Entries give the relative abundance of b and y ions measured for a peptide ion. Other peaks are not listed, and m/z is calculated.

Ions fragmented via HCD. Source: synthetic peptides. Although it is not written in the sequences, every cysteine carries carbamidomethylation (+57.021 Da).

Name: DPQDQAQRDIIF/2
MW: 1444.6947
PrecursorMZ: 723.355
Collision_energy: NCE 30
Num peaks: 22
166.086 12 y1
213.087 8 b2
279.170 21 y2
341.146 11 b3
456.173 12 b4
470.218 12 b8²⁺
527.731 100 b9²⁺
584.273 24 b10²⁺
640.815 8 b11²⁺
655.268 6 b6
663.382 7 y5
665.841 4 y11²⁺
783.327 2 b7
791.441 9 y6
862.478 13 y7
939.428 10 b8
990.537 10 y8
1054.455 34 b9
1105.564 18 y9
1167.539 37 b10
1233.622 6 y10
1280.623 4 b11

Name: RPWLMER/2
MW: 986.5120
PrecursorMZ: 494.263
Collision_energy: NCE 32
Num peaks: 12
175.119 80 y1
254.161 10 b2
304.162 3 y2
416.213 22 y6²⁺
435.202 7 y3
440.240 4 b3
548.286 14 y4
553.325 18 b4
684.365 24 b5
734.365 22 y5
813.408 46 b6
831.418 100 y6

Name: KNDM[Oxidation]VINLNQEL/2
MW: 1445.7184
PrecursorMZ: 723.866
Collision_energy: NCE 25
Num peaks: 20
132.102 11 y1
261.145 15 y2
389.203 23 y3
416.205 7 b7²⁺
472.747 9 b8²⁺
503.246 25 y4
505.208 6 b4
529.769 17 b9²⁺
593.798 63 b10²⁺
604.276 35 b5
616.330 10 y5
658.319 67 b11²⁺
717.360 100 b6
730.373 20 y6
831.403 51 b7
843.457 11 y7
944.487 75 b8
1058.530 55 b9
1186.589 45 b10
1315.631 5 b11

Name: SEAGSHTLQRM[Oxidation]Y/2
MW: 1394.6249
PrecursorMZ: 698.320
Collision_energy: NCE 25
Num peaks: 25
217.082 15 b2
288.119 5 b3
329.117 6 y2
345.140 4 b4
432.173 4 b5
482.737 19 y7²⁺
485.218 17 y3
526.253 11 y8²⁺
534.265 13 b10²⁺
554.764 28 y9²⁺
569.231 20 b6
590.282 100 y10²⁺
607.783 32 b11²⁺
613.276 23 y4
654.804 7 y11²⁺
670.279 18 b7
726.360 22 y5
783.363 12 b8
827.408 31 y6
911.422 11 b9
964.467 15 y7
1051.499 3 y8
1067.523 4 b10
1108.520 7 y9
1179.557 6 y10

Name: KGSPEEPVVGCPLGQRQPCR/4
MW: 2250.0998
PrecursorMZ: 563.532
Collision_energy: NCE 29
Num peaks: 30
175.119 4 y1
273.156 1 b3
314.650 4 b6²⁺
363.177 9 b7²⁺
370.208 1 b4
371.198 5 y9³⁺
412.711 2 b8²⁺
424.541 3 y10³⁺
432.202 2 y3
451.225 3 y7²⁺
462.245 1 b9²⁺
476.571 2 y12³⁺
490.756 2 b10²⁺
499.251 9 b5
507.767 4 y8²⁺
541.945 15 y14³⁺
556.293 62 y9²⁺
564.623 2 b16³⁺
628.294 51 b6
636.308 18 y10²⁺
664.819 100 y11²⁺
708.342 2 y19³⁺
714.353 93 y12²⁺
716.362 1 y5
725.346 6 b7
763.888 11 y13²⁺
812.414 12 y14²⁺
824.415 33 b8
923.483 3 b9
980.505 3 b10

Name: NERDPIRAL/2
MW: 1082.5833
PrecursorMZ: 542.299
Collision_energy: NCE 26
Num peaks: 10
203.139 3 y2
244.093 2 b2
400.194 1 b3
420.756 14 y7²⁺
441.233 15 b7²⁺
476.752 5 b8²⁺
515.221 91 b4
569.377 100 y5
684.404 5 y6
725.358 4 b6

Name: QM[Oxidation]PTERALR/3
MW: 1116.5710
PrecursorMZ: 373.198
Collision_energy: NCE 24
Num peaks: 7
175.119 1 y1
258.174 2 y4²⁺
276.101 2 b2
322.696 2 y5²⁺
373.219 5 y6²⁺
421.746 100 y7²⁺
495.263 3 y8²⁺

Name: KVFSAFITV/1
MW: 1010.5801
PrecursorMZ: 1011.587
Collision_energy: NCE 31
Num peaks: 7
219.134 5 y2
375.239 22 b3
462.271 10 b4
533.308 54 b5
680.377 98 b6
793.461 100 b7
894.508 29 b8

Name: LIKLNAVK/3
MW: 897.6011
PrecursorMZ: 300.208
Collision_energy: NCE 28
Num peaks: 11
147.113 35 y1
227.175 2 b2
246.181 17 y2
317.218 14 y3
336.724 36 y6²⁺
355.270 4 b3
393.266 14 y7²⁺
431.261 26 y4
468.354 2 b4
544.345 100 y5
672.440 57 y6

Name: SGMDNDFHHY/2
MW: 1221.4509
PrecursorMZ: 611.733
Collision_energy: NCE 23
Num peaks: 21
145.061 9 b2
182.081 8 y1
276.101 16 b3
319.140 27 y2
391.128 33 b4
416.672 6 y6²⁺
456.199 27 y3
474.186 26 y7²⁺
505.171 7 b5
521.196 31 b9²⁺
539.706 92 y8²⁺
568.217 57 y9²⁺
620.198 16 b6
718.294 29 y5
767.266 5 b7
832.337 57 y6
904.325 15 b8
947.364 100 y7
1041.384 5 b9
1078.405 16 y8
1135.426 4 y9

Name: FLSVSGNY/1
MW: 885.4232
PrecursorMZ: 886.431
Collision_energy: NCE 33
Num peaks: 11
182.081 7 y1
261.160 100 b2
296.124 28 y2
348.192 83 b3
353.146 10 y3
440.178 22 y4
447.260 5 b4
534.292 5 b5
539.246 7 y5
626.278 5 y6
705.357 3 b7

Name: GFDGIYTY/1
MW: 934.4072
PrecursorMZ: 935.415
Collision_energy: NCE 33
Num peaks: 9
182.081 14 y1
205.097 59 b2
283.129 39 y2
320.124 66 b3
377.146 100 b4
446.192 13 y3
490.230 31 b5
653.293 6 b6
754.341 4 b7

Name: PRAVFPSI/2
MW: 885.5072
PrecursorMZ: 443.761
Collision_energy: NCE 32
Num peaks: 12
132.102 15 y1
219.134 6 y2
254.161 4 b2
286.171 3 b5²⁺
316.187 15 y3
325.198 3 b3
334.698 7 b6²⁺
378.214 3 b7²⁺
424.267 22 b4
463.255 2 y4
571.335 100 b5
755.420 17 b7

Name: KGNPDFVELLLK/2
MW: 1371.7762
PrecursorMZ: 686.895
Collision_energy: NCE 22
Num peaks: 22
147.113 62 y1
186.124 11 b2
260.197 84 y2
300.167 42 b3
373.281 19 y3
486.365 34 y4
500.759 33 b9²⁺
512.246 24 b5
537.316 16 y9²⁺
557.301 59 b10²⁺
594.337 15 y10²⁺
613.843 22 b11²⁺
615.408 11 y5
714.476 10 y6
758.383 10 b7
861.544 26 y7
1000.510 43 b9
1073.624 71 y9
1113.594 100 b10
1187.667 9 y10
1226.678 85 b11
1244.688 76 y11